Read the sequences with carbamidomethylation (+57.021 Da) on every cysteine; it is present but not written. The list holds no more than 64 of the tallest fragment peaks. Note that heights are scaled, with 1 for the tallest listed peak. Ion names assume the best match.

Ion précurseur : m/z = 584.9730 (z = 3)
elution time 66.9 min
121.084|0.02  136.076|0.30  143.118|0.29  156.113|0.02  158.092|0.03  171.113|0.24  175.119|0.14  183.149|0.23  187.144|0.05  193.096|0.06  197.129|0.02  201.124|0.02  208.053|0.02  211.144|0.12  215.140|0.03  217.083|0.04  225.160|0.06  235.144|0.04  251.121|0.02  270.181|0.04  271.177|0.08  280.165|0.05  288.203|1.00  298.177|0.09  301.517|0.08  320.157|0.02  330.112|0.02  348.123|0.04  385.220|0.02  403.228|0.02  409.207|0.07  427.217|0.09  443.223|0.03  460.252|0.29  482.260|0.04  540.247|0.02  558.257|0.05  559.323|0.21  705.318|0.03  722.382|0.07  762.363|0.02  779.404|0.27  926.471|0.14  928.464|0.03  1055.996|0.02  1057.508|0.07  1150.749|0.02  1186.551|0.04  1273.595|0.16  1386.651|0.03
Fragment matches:
ion	m/z
imm. Y	136.076
a2	143.118
y1-NH3	158.092
b2	171.113
y1	175.119
int(PL-CO)	183.149
int(VP)	197.129
int(LS)	201.124
int(PL)	211.144
int(SE)	217.083
b3	270.181
y2-NH3	271.177
y5 2+	280.165
y2	288.203
int(PLS)	298.177
int(SEM-H2O)	330.112
int(SEM)	348.123
y3-H2O	385.220
y3	403.228
int(PLSE)	427.217
y4-NH3	443.223
y4	460.252
int(PLSEM)	558.257
y5	559.323
y6	722.382
y7	779.404
y8	926.471
y9	1057.508
y10	1186.551
y11	1273.595
y12	1386.651
Shortlist:
1. GLVPLSEMFGYVGDLR (99%)
Matched intensity: 86% | Source protein: Elongation factor G (fusA, A0ABY6IAE1) | Location: 659-674 | Protein's organism: Streptomyces peucetius | Neutral mass: 1751.897 Da | Residues the ladder does not order: G1-L2

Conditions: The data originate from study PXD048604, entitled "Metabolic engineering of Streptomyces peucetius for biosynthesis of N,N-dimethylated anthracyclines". The sample was taken from Streptomyces peucetius subsp. caesius. The peptides result from digestion with trypsin. Run on Q Exactive HF, fragmented with HCD.